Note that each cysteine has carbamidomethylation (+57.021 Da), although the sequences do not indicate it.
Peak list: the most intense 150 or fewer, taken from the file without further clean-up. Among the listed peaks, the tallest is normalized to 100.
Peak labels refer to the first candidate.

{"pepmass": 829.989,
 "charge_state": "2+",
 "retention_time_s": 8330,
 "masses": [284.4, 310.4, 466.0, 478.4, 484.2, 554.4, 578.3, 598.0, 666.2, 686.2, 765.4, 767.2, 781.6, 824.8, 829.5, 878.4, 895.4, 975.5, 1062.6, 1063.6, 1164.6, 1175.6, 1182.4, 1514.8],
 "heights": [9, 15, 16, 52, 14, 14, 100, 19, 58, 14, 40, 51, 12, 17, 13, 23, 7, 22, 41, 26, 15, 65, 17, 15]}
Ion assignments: 310.4 y2 +YK | 478.4 y4 +PA | 765.4 y7 +EGT | 878.4 y8 +I | 975.5 y9 +P | 1062.6 y10 +S | 1175.6 y11 +I | 284.4 b3 +GLL | 484.2 b5 +TV | 781.6 b8 +ISP | 1063.6 y10 M+1
Top hit: GLLTVISPIEGTPAYK
Probability: 99%
Chemical formula: C77H127N17O23
Theoretical neutral mass: 1657.9291 Da
Explained intensity: 47%

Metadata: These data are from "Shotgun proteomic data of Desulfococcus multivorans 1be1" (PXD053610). The sample was taken from Desulfococcus multivorans DSM 2059. Conditions of this sample: strain: 1be1 (DSM 2059); material: cells; extract: whole-cell lysate, tryptic digest (soluble proteins, shotgun). Protein cleavage by trypsin. Measurements were performed with Bruker Daltonics amaZon series as the instrument. The fragment scans are low resolution (about ±0.5 m/z).